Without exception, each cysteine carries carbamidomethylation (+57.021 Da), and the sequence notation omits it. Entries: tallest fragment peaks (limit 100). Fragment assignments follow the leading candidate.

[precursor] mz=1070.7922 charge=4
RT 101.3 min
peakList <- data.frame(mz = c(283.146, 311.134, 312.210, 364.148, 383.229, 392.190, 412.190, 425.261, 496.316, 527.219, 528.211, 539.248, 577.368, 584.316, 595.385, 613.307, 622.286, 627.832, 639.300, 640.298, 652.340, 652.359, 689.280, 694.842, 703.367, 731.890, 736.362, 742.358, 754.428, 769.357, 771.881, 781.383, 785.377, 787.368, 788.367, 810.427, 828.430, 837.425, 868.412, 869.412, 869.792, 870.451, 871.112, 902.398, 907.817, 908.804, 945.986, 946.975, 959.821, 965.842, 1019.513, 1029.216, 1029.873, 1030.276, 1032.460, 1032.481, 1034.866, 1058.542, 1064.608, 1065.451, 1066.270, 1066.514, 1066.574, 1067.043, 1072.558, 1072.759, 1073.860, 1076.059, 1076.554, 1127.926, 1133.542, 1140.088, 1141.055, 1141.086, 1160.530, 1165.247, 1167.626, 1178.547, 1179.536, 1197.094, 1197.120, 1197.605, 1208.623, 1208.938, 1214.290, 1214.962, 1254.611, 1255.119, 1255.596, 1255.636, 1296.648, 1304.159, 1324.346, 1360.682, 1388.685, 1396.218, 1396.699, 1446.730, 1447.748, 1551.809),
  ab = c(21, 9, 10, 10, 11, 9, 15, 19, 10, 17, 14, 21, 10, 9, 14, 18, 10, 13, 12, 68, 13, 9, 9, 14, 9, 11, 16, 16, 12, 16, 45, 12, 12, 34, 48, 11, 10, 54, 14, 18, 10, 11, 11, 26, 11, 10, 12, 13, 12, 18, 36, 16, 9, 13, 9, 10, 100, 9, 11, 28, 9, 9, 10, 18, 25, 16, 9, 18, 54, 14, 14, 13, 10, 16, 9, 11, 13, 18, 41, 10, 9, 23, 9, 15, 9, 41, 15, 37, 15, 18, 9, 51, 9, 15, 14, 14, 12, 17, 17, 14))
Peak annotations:
- 425.261: y3 +HIR
- 754.428: y6 +TLD
- 945.986: y17^2
- 1019.513: y18^2 +F
- 1076.059: y19^2 +I
- 1140.088: y20^2 +Q
- 1197.094: y21^2 +N
- 1254.611: y22^2 +D
- 1304.159: y23^2 +V
- 1360.682: y24^2 +I
- 1396.218: y25^2 +A
- 1446.730: y26^2 +T
- 1551.809: y28^2 +PL
- 1034.866: y28^3
- 1072.558: y29^3 +L
- 1165.247: y31^3 +DY
- 1214.290: y32^3 +F
- 311.134: b2 +YF
- 412.190: b3 +T
- 527.219: b4 +D
- 640.298: b5 +L
- 787.368: b6 +F
- 902.398: b7 +D
- 1065.451: b8 +Y
- 1178.547: b9 +L
- 1388.685: b11 +PL
- 703.367: y13-H2O^2
- 731.890: y14-H2O^2
- 1067.043: y19-H2O^2
- 622.286: b5-H2O
- 769.357: b6-H2O
- 1160.530: b9-H2O
- 283.146: a2
- 1066.270: parent-H2O^4
- 1066.514: parent-NH3^4
- 364.148: internal FTD
- 383.229: internal PLTA
- 496.316: internal PLTAI
- 539.248: internal LFDY
- 595.385: internal PLTAIV
- 1197.605: y21^2+i
- 1255.119: y22^2+i
Candidate peptides:
* YFTDLFDYLPLTAIVDNQIFCLHGGLSPSIDTLDHIR (99%)
PTMs: only the fixed ones
Formula: C197H295N47O58S
Mass error: +2.3 ppm
Neutral mass: 4279.140 Da
Order not fixed by the main ion series: Y1-F2, P10-L11, C21-D31, T32-D34, H35-R37

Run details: Origin (species): Adineta vaga. Conditions of this sample: material: whole animal soluble protein extract. Proteins were proteolysed with trypsin. Source instrument: timsTOF Pro.